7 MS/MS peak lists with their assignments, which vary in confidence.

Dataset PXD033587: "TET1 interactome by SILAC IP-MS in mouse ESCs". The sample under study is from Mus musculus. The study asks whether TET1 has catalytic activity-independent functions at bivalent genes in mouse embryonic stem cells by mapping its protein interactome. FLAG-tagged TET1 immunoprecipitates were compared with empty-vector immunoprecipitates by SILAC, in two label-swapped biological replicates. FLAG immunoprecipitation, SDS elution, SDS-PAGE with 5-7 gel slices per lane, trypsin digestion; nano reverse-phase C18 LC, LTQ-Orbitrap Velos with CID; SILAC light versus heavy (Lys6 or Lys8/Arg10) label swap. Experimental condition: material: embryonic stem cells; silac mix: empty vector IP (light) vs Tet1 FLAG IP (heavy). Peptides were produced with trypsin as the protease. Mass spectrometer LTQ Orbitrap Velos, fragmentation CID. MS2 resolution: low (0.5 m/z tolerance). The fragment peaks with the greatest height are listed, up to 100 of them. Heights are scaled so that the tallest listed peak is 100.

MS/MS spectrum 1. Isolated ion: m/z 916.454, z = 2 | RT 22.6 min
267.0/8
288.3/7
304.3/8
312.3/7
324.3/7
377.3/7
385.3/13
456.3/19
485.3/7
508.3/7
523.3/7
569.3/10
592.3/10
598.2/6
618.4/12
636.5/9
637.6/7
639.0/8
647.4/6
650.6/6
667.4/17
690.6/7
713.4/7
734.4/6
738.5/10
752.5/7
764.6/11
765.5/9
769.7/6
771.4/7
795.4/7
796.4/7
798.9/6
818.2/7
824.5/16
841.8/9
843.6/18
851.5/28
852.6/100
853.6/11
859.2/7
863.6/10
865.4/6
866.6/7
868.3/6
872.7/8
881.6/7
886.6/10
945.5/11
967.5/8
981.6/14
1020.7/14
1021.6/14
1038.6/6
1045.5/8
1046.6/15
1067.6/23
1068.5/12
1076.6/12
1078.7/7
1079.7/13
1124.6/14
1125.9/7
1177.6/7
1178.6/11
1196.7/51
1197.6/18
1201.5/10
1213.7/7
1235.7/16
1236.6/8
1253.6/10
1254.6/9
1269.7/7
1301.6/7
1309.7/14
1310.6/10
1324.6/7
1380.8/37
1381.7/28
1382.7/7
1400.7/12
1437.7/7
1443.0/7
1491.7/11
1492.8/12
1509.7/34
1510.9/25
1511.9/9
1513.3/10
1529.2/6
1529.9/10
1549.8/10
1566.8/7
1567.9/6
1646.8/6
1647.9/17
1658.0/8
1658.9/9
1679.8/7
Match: KH(cam)EAIETDIAAYEER
ID confidence: 60%
Other candidates: (cam)-KHEAIETDIAAYEER - 10%
Localization is not certain.
Peak annotations (best match):
ion	m/z
y2	304.3
b4	523.3
b5-H2O	618.4
b5	636.5
y5	667.4
y6	738.5
b6	765.5
y14-H2O++	843.6
y7	851.5
y14++	852.6
b7	866.6
b8	981.6
y9	1067.6
y9 iso1	1068.5
b9-H2O	1076.6
y10-H2O	1178.6
y10	1196.7
y10 iso1	1197.6
y11	1309.7
y11 iso1	1310.6
y12	1380.8
y13-NH3	1492.8
y13	1509.7
y13 iso1	1510.9
b14	1658.0
b14 iso1	1658.9

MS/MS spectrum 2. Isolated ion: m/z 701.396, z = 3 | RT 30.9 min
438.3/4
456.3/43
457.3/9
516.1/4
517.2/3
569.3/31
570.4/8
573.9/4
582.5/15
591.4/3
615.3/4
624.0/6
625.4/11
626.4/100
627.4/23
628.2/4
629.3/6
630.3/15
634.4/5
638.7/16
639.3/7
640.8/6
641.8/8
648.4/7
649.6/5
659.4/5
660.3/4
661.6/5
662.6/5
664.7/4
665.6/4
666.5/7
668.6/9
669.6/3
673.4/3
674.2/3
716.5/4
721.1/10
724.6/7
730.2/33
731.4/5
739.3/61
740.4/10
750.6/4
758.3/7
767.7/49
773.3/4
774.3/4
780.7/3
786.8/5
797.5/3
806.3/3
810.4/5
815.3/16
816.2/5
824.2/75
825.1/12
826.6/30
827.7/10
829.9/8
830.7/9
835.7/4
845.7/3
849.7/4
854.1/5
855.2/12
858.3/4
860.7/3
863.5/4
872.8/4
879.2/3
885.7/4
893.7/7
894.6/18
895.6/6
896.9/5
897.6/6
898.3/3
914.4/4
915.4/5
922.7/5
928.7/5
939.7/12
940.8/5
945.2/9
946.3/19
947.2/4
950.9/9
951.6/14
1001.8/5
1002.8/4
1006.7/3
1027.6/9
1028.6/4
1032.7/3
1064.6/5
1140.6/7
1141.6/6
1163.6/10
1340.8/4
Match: K(+8)LPSDVTEGEVISLGLPFGK(+8)
ID confidence: 99%
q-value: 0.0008
Peak annotations:
ion	m/z
y4-H2O	438.3
y4	456.3
y4 iso1	457.3
y5	569.3
y5 iso1	570.4
b11++	582.5
y6	626.4
y6 iso1	627.4
b6	648.4
y13-H2O++	668.6
b14-H2O++	730.2
b14++	739.3
b15++	767.7
b16++	824.2
y8	826.6
y8 iso1	827.7
y9	939.7
y9 iso1	940.8
b18++	946.3
b10	1064.6
b11	1163.6

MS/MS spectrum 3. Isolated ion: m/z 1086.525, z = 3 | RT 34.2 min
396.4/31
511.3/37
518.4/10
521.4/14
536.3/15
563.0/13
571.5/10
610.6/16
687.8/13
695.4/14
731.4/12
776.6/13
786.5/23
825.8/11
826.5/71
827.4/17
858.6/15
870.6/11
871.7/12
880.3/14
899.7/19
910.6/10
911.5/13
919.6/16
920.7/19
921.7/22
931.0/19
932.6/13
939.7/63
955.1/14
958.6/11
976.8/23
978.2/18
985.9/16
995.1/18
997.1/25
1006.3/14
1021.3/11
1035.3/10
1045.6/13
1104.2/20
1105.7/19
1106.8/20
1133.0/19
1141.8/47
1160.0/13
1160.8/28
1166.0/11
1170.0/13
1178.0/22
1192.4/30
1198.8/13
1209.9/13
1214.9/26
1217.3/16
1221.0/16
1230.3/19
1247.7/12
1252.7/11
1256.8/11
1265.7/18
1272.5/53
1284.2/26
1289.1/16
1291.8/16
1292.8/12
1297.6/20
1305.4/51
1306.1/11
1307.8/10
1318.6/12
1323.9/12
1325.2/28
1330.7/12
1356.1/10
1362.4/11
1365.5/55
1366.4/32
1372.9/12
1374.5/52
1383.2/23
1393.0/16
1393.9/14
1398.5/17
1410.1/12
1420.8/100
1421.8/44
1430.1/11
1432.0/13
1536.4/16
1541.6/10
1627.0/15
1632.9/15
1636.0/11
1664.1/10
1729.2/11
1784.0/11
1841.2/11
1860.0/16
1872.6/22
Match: no peptide assigned

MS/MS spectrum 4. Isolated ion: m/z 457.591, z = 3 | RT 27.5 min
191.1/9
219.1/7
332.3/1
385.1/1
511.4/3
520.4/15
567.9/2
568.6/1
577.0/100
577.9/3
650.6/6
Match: AFLEILHTYQK(+8)
ID confidence: 85%
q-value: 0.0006
Peak annotations:
ion	m/z
a2	191.1
b2	219.1
b3	332.3
y8-H2O++	511.4
y8++	520.4
y9-H2O++	567.9
y9++	577.0
y10++	650.6

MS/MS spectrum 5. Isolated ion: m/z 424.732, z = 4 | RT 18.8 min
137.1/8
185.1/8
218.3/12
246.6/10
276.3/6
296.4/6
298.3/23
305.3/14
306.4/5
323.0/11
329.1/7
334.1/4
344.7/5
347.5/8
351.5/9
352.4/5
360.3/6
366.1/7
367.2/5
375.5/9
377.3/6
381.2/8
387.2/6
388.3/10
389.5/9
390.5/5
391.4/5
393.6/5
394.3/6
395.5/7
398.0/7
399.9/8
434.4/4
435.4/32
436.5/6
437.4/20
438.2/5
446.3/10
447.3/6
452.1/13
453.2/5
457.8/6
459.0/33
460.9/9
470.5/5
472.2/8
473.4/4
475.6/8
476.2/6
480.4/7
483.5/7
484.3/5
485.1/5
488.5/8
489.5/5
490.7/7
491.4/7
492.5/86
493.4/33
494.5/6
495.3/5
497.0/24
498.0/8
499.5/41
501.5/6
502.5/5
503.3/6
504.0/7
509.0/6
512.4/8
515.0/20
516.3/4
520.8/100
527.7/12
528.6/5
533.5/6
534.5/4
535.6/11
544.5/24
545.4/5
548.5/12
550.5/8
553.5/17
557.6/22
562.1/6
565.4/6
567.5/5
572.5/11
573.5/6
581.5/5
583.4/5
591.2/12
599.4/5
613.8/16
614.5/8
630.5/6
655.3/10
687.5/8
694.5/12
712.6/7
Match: K(+8)ADM(ox)LEK(+8)EQVGHIR(+10)
ID confidence: 99%
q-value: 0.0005
Peak annotations:
ion	m/z
y1	185.1
y3++	218.3
y2	298.3
b3-H2O	305.3
y3	435.4
y3 iso1	436.5
y11+++	459.0
y4	492.5
y4 iso1	493.4
y13+++	520.8
b9-H2O++	544.5
b9++	553.5
y9++	557.6
b5	583.4
y5	591.2
y10++	613.8
b6-H2O	694.5

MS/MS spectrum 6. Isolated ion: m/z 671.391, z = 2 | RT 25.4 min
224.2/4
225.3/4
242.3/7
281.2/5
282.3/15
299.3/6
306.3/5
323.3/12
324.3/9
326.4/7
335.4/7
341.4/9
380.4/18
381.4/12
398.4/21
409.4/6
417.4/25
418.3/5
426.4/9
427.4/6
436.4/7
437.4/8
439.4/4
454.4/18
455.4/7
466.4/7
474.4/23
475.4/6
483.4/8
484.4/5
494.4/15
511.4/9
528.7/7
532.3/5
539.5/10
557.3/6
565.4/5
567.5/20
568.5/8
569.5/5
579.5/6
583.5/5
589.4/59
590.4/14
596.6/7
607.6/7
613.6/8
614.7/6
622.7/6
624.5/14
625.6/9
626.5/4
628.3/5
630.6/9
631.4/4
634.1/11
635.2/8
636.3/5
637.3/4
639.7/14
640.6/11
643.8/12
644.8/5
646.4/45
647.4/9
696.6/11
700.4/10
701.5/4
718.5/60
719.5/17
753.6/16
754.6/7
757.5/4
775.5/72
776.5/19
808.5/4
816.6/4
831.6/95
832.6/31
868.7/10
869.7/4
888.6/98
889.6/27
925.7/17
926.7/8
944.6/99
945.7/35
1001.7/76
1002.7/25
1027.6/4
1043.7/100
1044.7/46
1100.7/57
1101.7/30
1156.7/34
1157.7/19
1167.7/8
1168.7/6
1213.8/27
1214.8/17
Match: K(cam)LVIIEGDLER
ID confidence: 30%
Other candidates: (cam)-KLVIIEGDLER - 20%; KLVIIE(cam)GDLER - 10%
Localization is not certain.
Peak annotations (best match):
ion	m/z
b2-H2O	281.2
b2-NH3	282.3
b2	299.3
b3-H2O	380.4
b3	398.4
y3	417.4
y3 iso1	418.3
a4	483.4
b4-NH3	494.4
b4	511.4
y4	532.3
y5	589.4
y5 iso1	590.4
a5	596.6
b5-NH3	607.6
b5	624.5
y6-H2O	700.4
y6	718.5
y6 iso1	719.5
b6	753.6
b6 iso1	754.6
y7	831.6
y7 iso1	832.6
b8	925.7
b8 iso1	926.7
y8	944.6
y8 iso1	945.7
y9	1043.7
y9 iso1	1044.7
y10	1156.7
y10 iso1	1157.7
b10	1167.7
b10 iso1	1168.7

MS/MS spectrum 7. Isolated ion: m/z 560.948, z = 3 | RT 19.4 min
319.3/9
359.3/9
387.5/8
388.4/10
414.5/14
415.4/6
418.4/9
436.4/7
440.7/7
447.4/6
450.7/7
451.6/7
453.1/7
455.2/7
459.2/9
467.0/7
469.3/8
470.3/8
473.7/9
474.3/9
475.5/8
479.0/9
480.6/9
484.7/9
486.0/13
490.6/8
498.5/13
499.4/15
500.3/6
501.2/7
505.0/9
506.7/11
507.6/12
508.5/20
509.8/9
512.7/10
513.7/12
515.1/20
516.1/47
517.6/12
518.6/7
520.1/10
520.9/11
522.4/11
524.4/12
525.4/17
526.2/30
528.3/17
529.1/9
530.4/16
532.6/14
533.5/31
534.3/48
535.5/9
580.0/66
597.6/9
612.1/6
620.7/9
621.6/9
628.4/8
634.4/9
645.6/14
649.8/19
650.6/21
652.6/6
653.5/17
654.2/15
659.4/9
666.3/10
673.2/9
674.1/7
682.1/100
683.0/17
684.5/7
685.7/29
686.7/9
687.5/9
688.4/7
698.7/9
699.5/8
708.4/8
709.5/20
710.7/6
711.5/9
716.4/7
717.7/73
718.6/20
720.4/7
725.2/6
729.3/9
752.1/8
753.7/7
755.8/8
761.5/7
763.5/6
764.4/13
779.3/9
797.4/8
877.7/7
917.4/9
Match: C(cam)SAGM(ox)GALAQR(+10)PGGVSK(+8)
ID confidence: 98%
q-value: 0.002
Peak annotations:
ion	m/z
b9++	418.4
y10++	516.1
y6-H2O	534.3
y12++	580.0
y13++	653.5
y14++	682.1
y15++	717.7
b15++	720.4
y9	917.4